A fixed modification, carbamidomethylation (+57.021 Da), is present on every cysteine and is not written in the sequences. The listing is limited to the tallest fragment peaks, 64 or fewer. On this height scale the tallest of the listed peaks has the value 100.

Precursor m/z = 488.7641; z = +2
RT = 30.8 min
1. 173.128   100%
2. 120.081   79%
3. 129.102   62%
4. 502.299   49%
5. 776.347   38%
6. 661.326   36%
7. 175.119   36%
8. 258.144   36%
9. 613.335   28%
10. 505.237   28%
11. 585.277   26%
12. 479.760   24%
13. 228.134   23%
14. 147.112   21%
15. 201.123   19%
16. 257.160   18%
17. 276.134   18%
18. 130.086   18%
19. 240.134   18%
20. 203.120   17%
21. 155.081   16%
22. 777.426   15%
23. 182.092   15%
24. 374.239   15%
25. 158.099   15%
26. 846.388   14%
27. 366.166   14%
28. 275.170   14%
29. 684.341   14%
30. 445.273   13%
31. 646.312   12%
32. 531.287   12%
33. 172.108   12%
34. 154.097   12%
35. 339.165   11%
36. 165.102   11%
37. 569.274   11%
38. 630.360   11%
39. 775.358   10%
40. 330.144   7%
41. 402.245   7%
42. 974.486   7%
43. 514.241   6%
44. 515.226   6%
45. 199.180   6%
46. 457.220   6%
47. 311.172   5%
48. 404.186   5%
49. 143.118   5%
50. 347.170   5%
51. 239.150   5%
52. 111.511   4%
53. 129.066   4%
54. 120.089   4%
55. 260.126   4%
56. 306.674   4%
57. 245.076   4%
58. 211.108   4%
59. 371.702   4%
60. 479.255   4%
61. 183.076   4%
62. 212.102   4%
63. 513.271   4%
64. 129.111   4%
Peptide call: QAFQGAVQK [0.99]
Modified residues: none
Monoisotopic mass: 975.5138 Da
Precursor error: -0.1 ppm
Backbone bonds with an ion: 7 of 8
Order not shown by the fragments: Q1-A2
Explained peaks:
120.081  immonium F
129.102  y1-H2O
130.086  y1-NH3
147.112  y1
172.108  a2
182.092  b2-H2O
183.076  b2-NH3
228.134  internal GAV
257.160  y2-H2O
258.144  y2-NH3
275.170  y2
330.144  b3-NH3
347.170  b3
374.239  y3
445.273  y4
457.220  b4-H2O
479.760  p-H2O++
502.299  y5
514.241  b5-H2O
515.226  b5-NH3
585.277  b6-H2O
613.335  y6-NH3
630.360  y6
684.341  b7-H2O
777.426  y7

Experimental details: Material from Homo sapiens was analysed. Proteins were subjected to digestion with trypsin. The fragments were produced by HCD.